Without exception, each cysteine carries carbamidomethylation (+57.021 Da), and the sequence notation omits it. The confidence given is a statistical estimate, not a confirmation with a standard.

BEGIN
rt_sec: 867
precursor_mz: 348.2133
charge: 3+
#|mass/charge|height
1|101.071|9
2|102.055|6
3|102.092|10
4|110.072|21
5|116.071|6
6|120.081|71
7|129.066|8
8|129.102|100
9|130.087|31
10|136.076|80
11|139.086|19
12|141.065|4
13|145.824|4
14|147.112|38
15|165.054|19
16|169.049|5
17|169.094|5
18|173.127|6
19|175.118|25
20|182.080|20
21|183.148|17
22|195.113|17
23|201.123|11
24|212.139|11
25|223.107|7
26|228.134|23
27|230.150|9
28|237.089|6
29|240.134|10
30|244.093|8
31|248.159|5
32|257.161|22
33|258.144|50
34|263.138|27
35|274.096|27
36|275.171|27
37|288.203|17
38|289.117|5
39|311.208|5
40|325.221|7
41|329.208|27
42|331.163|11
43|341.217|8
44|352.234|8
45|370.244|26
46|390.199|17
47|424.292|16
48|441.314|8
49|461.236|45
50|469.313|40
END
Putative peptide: KIQVLADQK (prob. 99%)
Elemental formula: C46H83N13O14; Monoisotopic mass: 1041.6182 Da; Precursor error: -0.2 ppm; Order not fixed by the main ion series: K1-Q3
Peak labels:
y1-18	129.10
y2-17	258.14
y4	461.24
b4	469.31
y1	147.11
y1-17	130.09
y2	275.17
b3	370.24
y2-18	257.16
y3	390.20
Q immonium	101.07
internal IQV	341.22
a4	441.31
b3-18	352.23

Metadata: Digestion: trypsin. The instrument was Q Exactive.